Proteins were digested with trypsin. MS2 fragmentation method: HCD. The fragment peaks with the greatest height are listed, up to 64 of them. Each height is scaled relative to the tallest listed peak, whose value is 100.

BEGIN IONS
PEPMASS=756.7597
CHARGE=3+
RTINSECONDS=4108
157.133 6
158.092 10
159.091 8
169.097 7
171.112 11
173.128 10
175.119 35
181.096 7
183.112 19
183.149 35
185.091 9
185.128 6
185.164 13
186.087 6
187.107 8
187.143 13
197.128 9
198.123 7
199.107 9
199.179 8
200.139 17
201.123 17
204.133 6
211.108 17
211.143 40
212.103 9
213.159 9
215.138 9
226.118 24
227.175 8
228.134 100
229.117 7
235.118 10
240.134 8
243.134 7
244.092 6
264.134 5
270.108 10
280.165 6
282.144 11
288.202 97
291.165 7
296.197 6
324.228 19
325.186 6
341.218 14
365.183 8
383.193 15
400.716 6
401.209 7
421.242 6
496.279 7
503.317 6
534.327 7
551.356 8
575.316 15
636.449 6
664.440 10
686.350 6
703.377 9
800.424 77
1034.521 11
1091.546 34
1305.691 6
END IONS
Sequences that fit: {"LNLPILPTTTIGSFPQTADLR": "high"}
Modifications: none; Elemental formula: C103H170N26O31; Calculated mass: 2267.2525 Da; Precursor error: +2.1 ppm; Matched intensity: 75%; Bond coverage: 12 of 20; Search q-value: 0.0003; Precursor neutral mass: 2267.257 Da; Residues whose order the peaks leave open: L1-N2, P4-I5, P7-T9, T10-I11, S13-F14, T17-D19
Fragment assignments:
158.092	y(1)-NH3
171.112	int(IG)
175.119	y(1)
181.096	int(PT-H2O)
183.149	int(LP-CO)
187.143	int(TI-CO)
197.128	int(TI-H2O)
198.123	int(PQ-CO)
199.107	int(PT)
199.179	int(IL-CO)
200.139	a(2)
201.123	int(DL-CO)
211.108	b(2)-NH3
211.143	int(LP)
215.138	int(TI)
226.118	int(PQ)
227.175	int(IL)
228.134	b(2)
229.117	int(DL)
288.202	y(2)
324.228	int(LPI)
325.186	int(NLP)
341.218	b(3)
400.716	y(7)++
421.242	b(4)-NH3
534.327	b(5)-NH3
551.356	b(5)
575.316	y(5)
664.440	b(6)
686.350	y(6)-NH3
703.377	y(6)
800.424	y(7)
1034.521	y(9)
1091.546	y(10)
1305.691	y(12)